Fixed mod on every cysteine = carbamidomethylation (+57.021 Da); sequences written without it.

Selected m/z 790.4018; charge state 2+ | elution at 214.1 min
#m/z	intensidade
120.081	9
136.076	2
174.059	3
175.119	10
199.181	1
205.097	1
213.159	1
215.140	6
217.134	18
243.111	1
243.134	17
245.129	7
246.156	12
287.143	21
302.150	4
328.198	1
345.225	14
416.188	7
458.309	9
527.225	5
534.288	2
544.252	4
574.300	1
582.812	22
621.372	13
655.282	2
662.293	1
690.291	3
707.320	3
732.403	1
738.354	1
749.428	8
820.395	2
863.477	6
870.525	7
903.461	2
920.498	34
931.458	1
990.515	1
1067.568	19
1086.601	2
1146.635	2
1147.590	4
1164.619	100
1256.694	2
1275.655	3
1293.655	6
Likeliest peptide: (ac)-MIEPFGNQYIVAR
Confidence: 99%
Modifications: acetylation on the N-terminus
Monoisotopic mass: 1578.7864 Da
Precursor mass error: +1.6 ppm
Cleavages seen: 12 of 12
Taxon: Homo sapiens
Observed mass: 1578.789 Da
Order taken from the database: none
Fragment annotation:
120.08	imm F
136.08	imm Y
174.06	b1
175.12	y1
205.10	FG internal
213.16	IV internal
215.14	IE-28 internal
217.13	PF-28 internal
243.11	NQ internal
243.13	IE internal
245.13	PF internal
246.16	y2
287.14	b2
302.15	PFG internal
328.20	y3-17
345.23	y3
416.19	b3
458.31	y4
534.29	y9(2+)
544.25	PFGNQ internal
574.30	y10-17(2+)
582.81	y10(2+)
621.37	y5
707.32	PFGNQY internal
732.40	y6-17
749.43	y6
863.48	y7
903.46	y8-17
920.50	y8
1067.57	y9
1147.59	y10-17
1164.62	y10
1275.66	y11-18
1293.66	y11

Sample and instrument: Species of origin: Homo sapiens. Enzyme: trypsin. The spectra were recorded with HCD fragmentation.